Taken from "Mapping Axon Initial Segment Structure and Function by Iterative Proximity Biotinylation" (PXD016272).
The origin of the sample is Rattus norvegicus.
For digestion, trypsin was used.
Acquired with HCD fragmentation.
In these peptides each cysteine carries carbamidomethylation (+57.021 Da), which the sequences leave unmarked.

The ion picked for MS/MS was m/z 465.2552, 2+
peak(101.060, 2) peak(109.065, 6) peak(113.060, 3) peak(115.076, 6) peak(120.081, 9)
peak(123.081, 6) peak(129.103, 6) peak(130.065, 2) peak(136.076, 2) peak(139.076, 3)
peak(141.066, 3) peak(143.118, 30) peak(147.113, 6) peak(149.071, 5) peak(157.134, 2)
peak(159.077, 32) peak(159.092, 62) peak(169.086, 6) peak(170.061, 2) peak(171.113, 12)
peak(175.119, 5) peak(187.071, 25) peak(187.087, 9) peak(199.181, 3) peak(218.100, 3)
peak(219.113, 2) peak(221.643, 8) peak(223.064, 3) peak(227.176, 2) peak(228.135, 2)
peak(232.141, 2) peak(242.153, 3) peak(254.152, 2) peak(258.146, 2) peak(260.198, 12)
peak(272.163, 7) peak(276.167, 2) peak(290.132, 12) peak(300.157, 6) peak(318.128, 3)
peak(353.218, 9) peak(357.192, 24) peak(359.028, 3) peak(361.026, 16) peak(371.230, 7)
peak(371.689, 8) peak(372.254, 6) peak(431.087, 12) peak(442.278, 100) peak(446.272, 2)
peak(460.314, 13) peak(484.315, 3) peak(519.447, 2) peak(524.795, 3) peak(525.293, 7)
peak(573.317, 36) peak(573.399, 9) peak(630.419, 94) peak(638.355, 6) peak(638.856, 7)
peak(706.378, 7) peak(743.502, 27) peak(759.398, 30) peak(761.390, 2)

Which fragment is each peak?
175.119 → y1
232.141 → y2
442.278 → y4
221.643 → y4^2
573.317 → y5
759.398 → y6
171.113 → b2
357.192 → b3
371.689 → y6-NH3^2
143.118 → a2
290.132 → internal WM-CO
318.128 → internal WM
159.092 → imm(W)

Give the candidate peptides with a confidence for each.
1. GLWMPLGR, 98%
Probably mixed in: DAIGISLLK (2+), giving y1 147.113, b2 187.071, y2 260.198, b3 300.157, y4 460.314, y5 573.399, y6 630.419, y7 743.502